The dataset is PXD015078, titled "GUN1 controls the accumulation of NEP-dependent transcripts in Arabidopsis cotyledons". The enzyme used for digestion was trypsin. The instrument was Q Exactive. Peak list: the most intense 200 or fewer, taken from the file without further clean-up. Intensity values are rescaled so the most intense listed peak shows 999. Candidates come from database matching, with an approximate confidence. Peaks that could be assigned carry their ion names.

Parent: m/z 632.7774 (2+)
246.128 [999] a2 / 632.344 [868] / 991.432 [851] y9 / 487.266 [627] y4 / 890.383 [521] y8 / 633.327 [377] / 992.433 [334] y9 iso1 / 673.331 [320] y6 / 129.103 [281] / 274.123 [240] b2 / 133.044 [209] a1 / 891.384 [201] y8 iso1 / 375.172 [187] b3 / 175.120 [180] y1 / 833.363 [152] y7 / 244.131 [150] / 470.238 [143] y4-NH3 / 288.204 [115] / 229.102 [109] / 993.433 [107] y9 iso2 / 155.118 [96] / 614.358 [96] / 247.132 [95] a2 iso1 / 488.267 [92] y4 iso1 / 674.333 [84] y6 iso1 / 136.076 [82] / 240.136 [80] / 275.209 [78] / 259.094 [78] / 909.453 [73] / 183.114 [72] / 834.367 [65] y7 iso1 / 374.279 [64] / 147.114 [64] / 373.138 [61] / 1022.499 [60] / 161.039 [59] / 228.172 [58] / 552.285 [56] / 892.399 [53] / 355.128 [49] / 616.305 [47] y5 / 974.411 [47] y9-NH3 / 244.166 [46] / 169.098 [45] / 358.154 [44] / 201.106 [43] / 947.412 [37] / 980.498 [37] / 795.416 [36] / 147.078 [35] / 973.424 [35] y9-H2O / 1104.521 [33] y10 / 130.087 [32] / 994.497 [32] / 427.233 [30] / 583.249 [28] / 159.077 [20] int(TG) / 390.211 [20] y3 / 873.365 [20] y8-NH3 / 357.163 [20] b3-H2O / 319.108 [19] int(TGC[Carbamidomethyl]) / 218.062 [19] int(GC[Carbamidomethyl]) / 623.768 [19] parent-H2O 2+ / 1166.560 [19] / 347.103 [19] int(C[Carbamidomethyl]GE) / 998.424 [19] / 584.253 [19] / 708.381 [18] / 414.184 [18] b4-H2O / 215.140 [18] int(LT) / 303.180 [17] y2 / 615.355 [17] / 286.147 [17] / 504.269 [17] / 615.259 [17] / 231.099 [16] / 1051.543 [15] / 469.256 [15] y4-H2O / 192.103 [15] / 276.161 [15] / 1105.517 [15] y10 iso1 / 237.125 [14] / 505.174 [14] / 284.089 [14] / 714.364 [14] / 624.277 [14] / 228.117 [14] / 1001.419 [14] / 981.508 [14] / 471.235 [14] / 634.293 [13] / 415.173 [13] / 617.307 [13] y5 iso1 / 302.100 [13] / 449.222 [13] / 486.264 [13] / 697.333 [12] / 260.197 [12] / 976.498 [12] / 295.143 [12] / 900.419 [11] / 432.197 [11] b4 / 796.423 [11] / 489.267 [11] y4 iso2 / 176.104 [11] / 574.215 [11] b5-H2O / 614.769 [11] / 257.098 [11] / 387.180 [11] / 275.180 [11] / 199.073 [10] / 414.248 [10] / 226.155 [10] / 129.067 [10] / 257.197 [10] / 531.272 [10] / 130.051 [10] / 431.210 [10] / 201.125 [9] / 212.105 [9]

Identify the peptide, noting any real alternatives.
- C[Carbamidomethyl]LTGC[Carbamidomethyl]GEPSQR - high

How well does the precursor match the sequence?
The calculated m/z is 632.7741, so the error is +5.2 ppm.